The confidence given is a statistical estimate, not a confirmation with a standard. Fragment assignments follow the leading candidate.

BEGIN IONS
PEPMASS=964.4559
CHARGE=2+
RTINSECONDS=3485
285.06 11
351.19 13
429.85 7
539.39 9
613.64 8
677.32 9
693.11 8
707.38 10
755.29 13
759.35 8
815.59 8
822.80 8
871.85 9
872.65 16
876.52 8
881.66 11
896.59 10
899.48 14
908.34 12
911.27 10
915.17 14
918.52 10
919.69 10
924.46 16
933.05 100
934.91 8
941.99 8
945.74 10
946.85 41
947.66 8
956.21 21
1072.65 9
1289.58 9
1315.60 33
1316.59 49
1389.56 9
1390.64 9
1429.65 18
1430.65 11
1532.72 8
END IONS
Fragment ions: y12 at 1315.60 | y13 at 1429.65 | y3 at 351.19 | y7 at 755.29 | y13 13C at 1430.65 | b3 at 285.06 | y8 at 918.52 | b13 at 1389.56 | y16^2+ at 871.85 | b13 13C at 1390.64 | y5 at 539.39 | y15^2+ at 822.80 | b7-17 at 693.11
Putative peptide: NAVLTNPQGDYDTSTGKF
ID confidence: 99%
Chemical formula: C83H126N22O31 | Theoretical neutral mass: 1926.8959 Da | Mass error: +0.7 ppm | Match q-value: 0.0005 | Source protein: Complement C1q subcomponent subunit C (C1QC, P02747) | Organism: Homo sapiens | Observed mass: 1926.897 Da | Order taken from the database: N1-A2, L4-T5, P7-D10, D12-T13, S14-T15, G16-F18

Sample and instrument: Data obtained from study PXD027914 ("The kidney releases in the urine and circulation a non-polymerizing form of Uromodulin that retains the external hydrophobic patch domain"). The biological material was derived from Homo sapiens. Sample details: method: Orbitrap Fusion Lumos, chymotrypsin digest, CID. Cleaved with chymotrypsin. Fragmented using CID. Fragment masses are of low resolution, good to about 0.5 m/z.